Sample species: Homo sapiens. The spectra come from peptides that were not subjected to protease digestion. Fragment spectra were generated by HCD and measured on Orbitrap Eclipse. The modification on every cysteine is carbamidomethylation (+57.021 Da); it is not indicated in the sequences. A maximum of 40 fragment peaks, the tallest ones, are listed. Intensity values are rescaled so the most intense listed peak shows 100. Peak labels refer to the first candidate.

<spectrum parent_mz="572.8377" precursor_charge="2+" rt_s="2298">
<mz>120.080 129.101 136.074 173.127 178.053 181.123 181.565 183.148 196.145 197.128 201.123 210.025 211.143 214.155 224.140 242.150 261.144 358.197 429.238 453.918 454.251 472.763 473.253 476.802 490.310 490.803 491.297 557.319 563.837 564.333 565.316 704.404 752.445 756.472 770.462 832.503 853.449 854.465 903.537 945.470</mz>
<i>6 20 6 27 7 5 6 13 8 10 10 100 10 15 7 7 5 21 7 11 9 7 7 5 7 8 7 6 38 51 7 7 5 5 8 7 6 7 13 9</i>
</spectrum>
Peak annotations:
  261.14 y2 +LE
  358.20 y3 +P
  429.24 y4 +A
  557.32 y5 +K
  704.40 y6 +F
  832.50 y7 +K
  903.54 y8 +A
  242.15 b2 +QL
  224.14 b2-H2O
  770.46 b7-NH3
  490.31 b9-H2O 2+
  490.80 b9-NH3 2+
  214.16 a2
  563.84 prec-H2O 2+
  564.33 prec-NH3 2+
  183.15 internal-PL-CO
  211.14 internal-PL
  120.08 F immonium
Proposed peptides:
* QLAKFKAPLE (confidence 99%)
Modified residues: none; Elemental formula: C54H89N13O14; Monoisotopic mass: 1143.6652 Da; Error: -3.8 ppm; Explained intensity: 45%; Backbone bonds with an ion: 7 of 9; Source protein: Secretoglobin family 1D member 1 (SCGB1D1, O95968); Position in protein: 45-54; Species: Homo sapiens; Neutral mass: 1143.661 Da; Order taken from the database: Q1-L2, L9-E10